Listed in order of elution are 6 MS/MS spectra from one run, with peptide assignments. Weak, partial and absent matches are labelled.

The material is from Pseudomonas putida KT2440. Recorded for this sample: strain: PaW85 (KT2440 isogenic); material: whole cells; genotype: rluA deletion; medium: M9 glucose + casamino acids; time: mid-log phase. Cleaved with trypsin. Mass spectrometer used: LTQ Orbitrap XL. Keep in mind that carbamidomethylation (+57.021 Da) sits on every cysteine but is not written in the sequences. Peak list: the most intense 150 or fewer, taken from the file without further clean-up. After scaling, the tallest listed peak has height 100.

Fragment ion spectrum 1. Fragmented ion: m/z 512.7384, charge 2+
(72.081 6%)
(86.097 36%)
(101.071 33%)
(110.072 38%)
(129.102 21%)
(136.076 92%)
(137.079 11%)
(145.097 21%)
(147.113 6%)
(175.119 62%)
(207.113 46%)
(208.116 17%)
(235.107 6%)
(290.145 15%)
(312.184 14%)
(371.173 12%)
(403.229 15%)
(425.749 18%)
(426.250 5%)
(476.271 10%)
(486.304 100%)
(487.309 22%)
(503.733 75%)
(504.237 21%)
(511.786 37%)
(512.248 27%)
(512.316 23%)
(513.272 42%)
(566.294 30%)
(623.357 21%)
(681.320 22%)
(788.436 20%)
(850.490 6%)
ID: QSQDYIDR (confidence 99%)
Labelled peaks:
y1: 175.119
y2: 290.145
y3: 403.229
y4: 566.294
y5: 681.320
a1: 101.071
precursor-H2O^2: 503.733
L/I immonium: 86.097
Y immonium: 136.076
Y immonium isotope: 137.079
precursor-H2O^2 isotope: 504.237

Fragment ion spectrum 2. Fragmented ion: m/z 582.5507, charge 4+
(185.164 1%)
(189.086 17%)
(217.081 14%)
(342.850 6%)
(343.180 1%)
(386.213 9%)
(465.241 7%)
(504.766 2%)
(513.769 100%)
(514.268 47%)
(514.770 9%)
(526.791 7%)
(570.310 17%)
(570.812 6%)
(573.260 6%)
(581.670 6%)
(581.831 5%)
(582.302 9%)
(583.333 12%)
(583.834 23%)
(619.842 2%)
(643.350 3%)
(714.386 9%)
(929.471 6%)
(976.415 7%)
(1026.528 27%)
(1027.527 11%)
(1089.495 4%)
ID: SEEESKTAGGIVLPGSAAEKPNR (confidence 90%)
Labelled peaks:
y3: 386.213
y5: 643.350
y6: 714.386
y9: 929.471
y9^2: 465.241
y10: 1026.528
y10^2: 513.769
y10^3: 342.850
y11^2: 570.310
y12^2: 619.842
b2: 217.081
b10: 976.415
b11: 1089.495
y10-H2O^2: 504.766
a2: 189.086
y10^2 isotope: 514.268
y10^2 2nd isotope: 514.770
y11^2 isotope: 570.812
y10 isotope: 1027.527

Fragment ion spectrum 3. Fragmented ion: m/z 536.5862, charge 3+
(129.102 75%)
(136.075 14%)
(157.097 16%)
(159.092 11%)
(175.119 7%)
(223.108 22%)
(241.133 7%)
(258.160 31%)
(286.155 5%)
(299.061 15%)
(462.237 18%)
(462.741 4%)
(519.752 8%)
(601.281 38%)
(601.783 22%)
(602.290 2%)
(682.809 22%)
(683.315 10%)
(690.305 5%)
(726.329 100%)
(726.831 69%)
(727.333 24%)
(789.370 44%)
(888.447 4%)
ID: GVSYYDENRYVSR (confidence 99%)
Labelled peaks:
y1: 175.119
y7^2: 462.237
y8^2: 519.752
y9^2: 601.281
y10^2: 682.809
y11^2: 726.329
b2: 157.097
a2: 129.102
Y immonium: 136.075
y7^2 isotope: 462.741
y9^2 isotope: 601.783
y9^2 2nd isotope: 602.290
y10^2 isotope: 683.315
y11^2 isotope: 726.831
y11^2 2nd isotope: 727.333

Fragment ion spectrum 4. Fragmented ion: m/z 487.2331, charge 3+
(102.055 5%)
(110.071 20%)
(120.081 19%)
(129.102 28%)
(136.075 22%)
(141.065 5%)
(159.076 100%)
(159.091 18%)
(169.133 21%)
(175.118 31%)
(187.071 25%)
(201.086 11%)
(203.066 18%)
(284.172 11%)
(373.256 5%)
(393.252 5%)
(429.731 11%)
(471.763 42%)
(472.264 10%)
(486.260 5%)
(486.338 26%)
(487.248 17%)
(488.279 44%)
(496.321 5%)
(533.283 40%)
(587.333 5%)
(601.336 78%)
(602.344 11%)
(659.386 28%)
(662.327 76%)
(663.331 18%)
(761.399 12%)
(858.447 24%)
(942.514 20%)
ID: DASDEPWYVLHK (confidence 90%)
Labelled peaks:
y2: 284.172
y4: 496.321
y5: 659.386
y7: 942.514
y7^2: 471.763
b2: 187.071
y1-H2O: 129.102
a2: 159.076
int SD: 203.066
E immonium: 102.055
H immonium: 110.071
Y immonium: 136.075
W immonium: 159.091
y7^2 isotope: 472.264
Probably co-isolated: KLDMIPVECVVR (3+, m/z 486.93): y1 175.118, y3 373.256, y4 533.283, b5 601.336, y5 662.327, y6 761.399, y7 858.447

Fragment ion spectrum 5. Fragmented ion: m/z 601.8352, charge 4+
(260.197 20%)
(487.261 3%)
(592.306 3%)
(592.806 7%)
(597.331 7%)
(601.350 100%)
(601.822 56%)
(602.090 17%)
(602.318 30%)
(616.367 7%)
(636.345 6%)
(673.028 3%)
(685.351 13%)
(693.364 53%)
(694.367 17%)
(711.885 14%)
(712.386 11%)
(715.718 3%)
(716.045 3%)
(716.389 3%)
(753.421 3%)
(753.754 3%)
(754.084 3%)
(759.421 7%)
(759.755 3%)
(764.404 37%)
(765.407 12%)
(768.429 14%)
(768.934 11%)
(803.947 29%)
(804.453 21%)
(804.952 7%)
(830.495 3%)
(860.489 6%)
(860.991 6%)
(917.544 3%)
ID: GAEEGKLIALIVRGDHELNEIK (confidence 90%)
Labelled peaks:
y2: 260.197
y5: 616.367
y12^2: 711.885
y13^2: 768.429
y14^2: 803.947
y15^2: 860.489
y20^3: 759.421
b7: 685.351
b20^3: 715.718
b21^3: 753.421
precursor-H2O^4: 597.331
y12^2 isotope: 712.386
b21^3 isotope: 753.754
b21^3 2nd isotope: 754.084
y20^3 isotope: 759.755
y13^2 isotope: 768.934
y14^2 isotope: 804.453
y14^2 2nd isotope: 804.952
y15^2 isotope: 860.991

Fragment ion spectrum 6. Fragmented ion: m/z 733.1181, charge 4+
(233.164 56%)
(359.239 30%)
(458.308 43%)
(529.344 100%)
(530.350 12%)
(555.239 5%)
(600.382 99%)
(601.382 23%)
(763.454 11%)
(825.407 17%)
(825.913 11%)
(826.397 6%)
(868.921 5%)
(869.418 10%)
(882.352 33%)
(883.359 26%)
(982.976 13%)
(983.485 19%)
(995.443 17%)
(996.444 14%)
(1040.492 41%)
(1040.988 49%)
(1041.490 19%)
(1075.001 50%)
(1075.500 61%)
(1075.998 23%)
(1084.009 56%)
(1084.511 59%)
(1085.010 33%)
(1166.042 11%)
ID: FIFDERDVRGEWVSLDDSYAAVLAR (confidence 45%) or FLFDERDVRGEWVSLDDSYAAVLAR (confidence 45%)
Labelled peaks for the first candidate:
y3: 359.239
y4: 458.308
y5: 529.344
y6: 600.382
b13^2: 825.407
b14^2: 868.921
b16^2: 982.976
b17^2: 1040.492
b18^2: 1084.009
b18-H2O^2: 1075.001
a2: 233.164
y5 isotope: 530.350
y6 isotope: 601.382
b13^2 isotope: 825.913
b14^2 isotope: 869.418
b16^2 isotope: 983.485
b17^2 isotope: 1040.988
b17^2 2nd isotope: 1041.490
b18-H2O^2 isotope: 1075.500
b18-H2O^2 2nd isotope: 1075.998
b18^2 isotope: 1084.511
b18^2 2nd isotope: 1085.010